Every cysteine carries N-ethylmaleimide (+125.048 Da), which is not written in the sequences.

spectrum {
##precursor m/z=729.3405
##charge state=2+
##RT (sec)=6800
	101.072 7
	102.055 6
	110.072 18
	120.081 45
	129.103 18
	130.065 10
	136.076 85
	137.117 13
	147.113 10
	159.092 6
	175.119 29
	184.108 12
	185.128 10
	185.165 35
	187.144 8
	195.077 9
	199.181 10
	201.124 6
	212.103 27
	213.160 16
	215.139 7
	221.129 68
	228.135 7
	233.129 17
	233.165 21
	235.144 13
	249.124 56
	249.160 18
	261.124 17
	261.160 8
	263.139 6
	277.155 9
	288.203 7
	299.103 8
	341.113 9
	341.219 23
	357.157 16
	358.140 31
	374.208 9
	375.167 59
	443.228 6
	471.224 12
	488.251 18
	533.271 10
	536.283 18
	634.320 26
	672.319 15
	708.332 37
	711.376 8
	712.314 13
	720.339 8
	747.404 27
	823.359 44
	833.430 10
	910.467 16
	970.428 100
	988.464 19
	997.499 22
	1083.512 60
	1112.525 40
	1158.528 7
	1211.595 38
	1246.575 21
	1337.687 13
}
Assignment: NPYLFN[Deamidated]GDFVDR
Certainty: near certain
Modified residues: deamidation on N6
Precursor error: +2.8 ppm
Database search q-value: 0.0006
From protein: protein-serine/threonine phosphatase (PpD3, Q9VH81)
Neutral mass: 1456.666 Da
Order not fixed by the main ion series: G7-D8, F9-D11
Ion assignments: y1 175.119, y4 536.283, y6 708.332, y7 823.359, y8 970.428, y9 1083.512, y10 1246.575, y11++ 672.319, b2 212.103, b3 375.167, b4 488.251, b2-NH3 195.077, b3-H2O 357.157, b3-NH3 358.140, b4-NH3 471.224, a2 184.108, p-H2O++ 720.339, int PY-CO 233.129, int LF-CO 233.165, int YL-CO 249.160, int PY 261.124, int LF 261.160, int YL 277.155, int PYL 374.208, imm. F 120.081, imm. Y 136.076

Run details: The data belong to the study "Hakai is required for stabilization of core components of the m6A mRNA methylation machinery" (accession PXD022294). Sampled organism(s): Drosophila melanogaster. Conditions of this sample: strain: S2R+; material: cells; silac mix: Hakai knockdown (heavy) vs lacZ control knockdown (light), forward. Protein digestion was performed with trypsin. The instrument was Q Exactive Plus, and the fragmentation method was HCD.